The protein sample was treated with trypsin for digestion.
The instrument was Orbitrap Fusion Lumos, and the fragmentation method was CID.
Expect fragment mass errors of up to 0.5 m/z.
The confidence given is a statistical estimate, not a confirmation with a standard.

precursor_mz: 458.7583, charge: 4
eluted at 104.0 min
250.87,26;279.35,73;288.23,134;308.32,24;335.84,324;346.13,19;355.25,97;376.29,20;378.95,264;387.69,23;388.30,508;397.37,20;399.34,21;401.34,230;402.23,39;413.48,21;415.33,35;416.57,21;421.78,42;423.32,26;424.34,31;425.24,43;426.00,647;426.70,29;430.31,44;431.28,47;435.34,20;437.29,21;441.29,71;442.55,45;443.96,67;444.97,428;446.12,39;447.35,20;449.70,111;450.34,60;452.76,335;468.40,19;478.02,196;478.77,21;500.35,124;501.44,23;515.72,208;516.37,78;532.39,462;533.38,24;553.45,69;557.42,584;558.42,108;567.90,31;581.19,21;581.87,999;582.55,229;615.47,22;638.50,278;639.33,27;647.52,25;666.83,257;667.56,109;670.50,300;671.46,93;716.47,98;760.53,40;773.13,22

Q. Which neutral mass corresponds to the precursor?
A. 1831.004 Da; that is (m/z − 1.00728) times 4.

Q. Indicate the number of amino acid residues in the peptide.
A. Its length is 14 residues.

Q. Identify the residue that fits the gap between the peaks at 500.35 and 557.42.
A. The step is 57.07; glycine (G) has residue mass 57.02 and matches it.

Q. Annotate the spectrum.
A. y2 = 288.23, y3 = 401.34, y4 = 500.35, y5 = 557.42, y6 = 670.50, y6^2+ = 335.84, b7^2+ = 532.39, b7^3+ = 355.25, b8^2+ = 581.87, b9^2+ = 638.50, b9^3+ = 426.00, b10^2+ = 666.83, b10^3+ = 444.97, b11^2+ = 716.47, b11^3+ = 478.02, b12^3+ = 515.72, y3 iso1 = 402.23, y4 iso1 = 501.44, y5 iso1 = 558.42, y6 iso1 = 671.46

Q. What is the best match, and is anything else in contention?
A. [TMT6plex]-HC[Carbamidomethyl]HEAQAVLGVLLR - 99%